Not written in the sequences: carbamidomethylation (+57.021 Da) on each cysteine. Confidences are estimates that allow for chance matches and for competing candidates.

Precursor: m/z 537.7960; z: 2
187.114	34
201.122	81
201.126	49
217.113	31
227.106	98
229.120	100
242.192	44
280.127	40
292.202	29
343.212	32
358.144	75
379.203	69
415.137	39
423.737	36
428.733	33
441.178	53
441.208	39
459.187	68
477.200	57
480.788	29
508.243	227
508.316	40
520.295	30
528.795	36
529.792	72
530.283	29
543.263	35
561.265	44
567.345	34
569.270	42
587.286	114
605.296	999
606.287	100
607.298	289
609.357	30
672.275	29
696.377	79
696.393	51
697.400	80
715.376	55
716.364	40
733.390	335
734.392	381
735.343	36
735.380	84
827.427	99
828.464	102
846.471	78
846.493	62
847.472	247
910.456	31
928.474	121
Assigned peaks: 379.203 = y_3 +MTK | 508.243 = y_4 +E | 605.296 = y_5 +P | 733.390 = y_6 +K | 846.471 = y_7 +L | 423.737 = y_7^2+ | 229.120 = b_2 +DL | 567.345 = b_5 +LKP | 696.393 = b_6 +E | 827.427 = b_7 +M | 928.474 = b_8 +T | 587.286 = y_5-H2O | 715.376 = y_6-H2O | 716.364 = y_6-NH3 | 828.464 = y_7-H2O | 910.456 = b_8-H2O | 201.122 = a_2 | 528.795 = p-H2O^2+ | 358.144 = int(PEM) | 459.187 = int(PEMT)
ID: DLLKPEMTK
How sure: 99%
Modifications: none
Monoisotopic mass: 1073.5791 Da
Error: -1.5 ppm
Bonds covered: 7 of 8
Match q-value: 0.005
Neutral mass: 1073.577 Da
Specificity: one end was not made by the enzyme
Residues the ladder does not order: D1-L2

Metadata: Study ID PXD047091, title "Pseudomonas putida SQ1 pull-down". The sample is from Pseudomonas putida. The sample: strain: SQ1; material: cell lysate; medium: sulfoquinovose; extract: streptavidin pull-down, on-bead digest. Peptides were produced with trypsin as the protease. The instrument was Bruker Daltonics timsTOF series.